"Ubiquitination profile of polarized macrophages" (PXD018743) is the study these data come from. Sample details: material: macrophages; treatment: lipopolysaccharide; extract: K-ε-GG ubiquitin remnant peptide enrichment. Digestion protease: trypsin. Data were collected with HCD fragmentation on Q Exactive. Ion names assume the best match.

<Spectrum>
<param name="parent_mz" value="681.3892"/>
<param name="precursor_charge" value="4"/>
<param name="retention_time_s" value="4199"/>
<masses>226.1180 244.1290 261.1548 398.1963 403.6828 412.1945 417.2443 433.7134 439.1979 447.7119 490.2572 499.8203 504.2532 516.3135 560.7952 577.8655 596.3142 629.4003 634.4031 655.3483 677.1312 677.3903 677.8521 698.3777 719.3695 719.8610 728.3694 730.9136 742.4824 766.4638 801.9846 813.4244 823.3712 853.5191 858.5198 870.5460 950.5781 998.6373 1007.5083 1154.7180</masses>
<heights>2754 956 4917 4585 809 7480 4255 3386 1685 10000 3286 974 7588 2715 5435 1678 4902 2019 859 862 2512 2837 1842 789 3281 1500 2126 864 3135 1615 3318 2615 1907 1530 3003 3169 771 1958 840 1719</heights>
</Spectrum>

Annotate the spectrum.
261.1548 y2 +NK
417.2443 y4 +GV
516.3135 y5 +V
629.4003 y6 +I
742.4824 y7 +L
870.5460 y8 +Q
998.6373 y9 +K
499.8203 y9 2+
1154.7180 y11 +GV
577.8655 y11 2+
634.4031 y12 2+ +L
766.4638 y14 2+ +YT
801.9846 y15 2+ +A
858.5198 y16 2+ +L
950.5781 y18 2+ +AL
823.3712 b7
412.1945 b7 2+
447.7119 b8 2+ +A
1007.5083 b9 +L
504.2532 b9 2+
560.7952 b10 2+ +L
596.3142 b11 2+ +A
677.8521 b12 2+ +Y
728.3694 b13 2+ +T
813.4244 b15 2+ +LG
244.1290 y2-NH3
853.5191 y8-NH3
403.6828 b7-NH3 2+
439.1979 b8-NH3 2+
719.3695 b13-H2O 2+
719.8610 b13-NH3 2+
677.1312 precursor-NH3 4+

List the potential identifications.
NGQTREHALLAYTLGVKQLIVGVNK
Conf.: 0.99

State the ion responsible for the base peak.
The ion observed at m/z 447.7119 is b8 2+. It represents the first 8 residues (NGQTREHA), charge 2+.

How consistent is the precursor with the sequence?
The theoretical value, m/z 681.3895, yields a relative error of -0.5 ppm.